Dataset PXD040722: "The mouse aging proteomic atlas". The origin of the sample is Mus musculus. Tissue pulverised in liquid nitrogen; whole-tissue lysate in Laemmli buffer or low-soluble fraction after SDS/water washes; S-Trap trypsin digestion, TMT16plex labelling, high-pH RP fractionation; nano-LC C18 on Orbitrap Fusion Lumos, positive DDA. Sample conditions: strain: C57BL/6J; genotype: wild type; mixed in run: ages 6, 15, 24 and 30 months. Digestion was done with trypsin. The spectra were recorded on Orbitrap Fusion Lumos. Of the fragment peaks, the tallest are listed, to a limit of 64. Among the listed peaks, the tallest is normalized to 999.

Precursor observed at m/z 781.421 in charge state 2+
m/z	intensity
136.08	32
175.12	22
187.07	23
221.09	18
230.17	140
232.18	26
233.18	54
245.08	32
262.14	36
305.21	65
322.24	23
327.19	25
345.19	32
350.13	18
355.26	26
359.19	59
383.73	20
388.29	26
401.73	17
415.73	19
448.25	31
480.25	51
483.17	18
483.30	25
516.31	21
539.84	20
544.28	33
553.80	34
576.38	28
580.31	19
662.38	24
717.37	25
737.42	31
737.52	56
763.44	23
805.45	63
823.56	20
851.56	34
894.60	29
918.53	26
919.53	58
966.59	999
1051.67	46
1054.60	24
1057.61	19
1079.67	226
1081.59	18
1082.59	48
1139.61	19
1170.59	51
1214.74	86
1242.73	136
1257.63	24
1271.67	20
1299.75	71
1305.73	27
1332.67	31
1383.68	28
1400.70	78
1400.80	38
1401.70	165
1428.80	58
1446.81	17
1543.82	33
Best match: [+304.2071]-K[+304.2071]NDIYGED - 0.99
Modified residues: a TMTpro tag on the N-terminus and a TMTpro tag on K1
Molecular formula: C56[13C]14H110N12[15N]4O23
Explained intensity: 54%
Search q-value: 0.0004
From protein: Rab GDP dissociation inhibitor beta (Gdi2, Q61598)
Residues whose order the peaks leave open: none
Peaks accounted for: [(483.17, "y4"), (737.52, "b1"), (851.56, "b2"), (966.59, "b3"), (1079.67, "b4"), (1242.73, "b5"), (1299.75, "b6"), (1428.80, "b7"), (245.08, "y2-H2O"), (823.56, "a2"), (1051.67, "a4"), (1214.74, "a5"), (1400.80, "a7"), (187.07, "int GE"), (221.09, "int YG"), (350.13, "int YGE"), (136.08, "Y immonium"), (305.21, "whole tag")]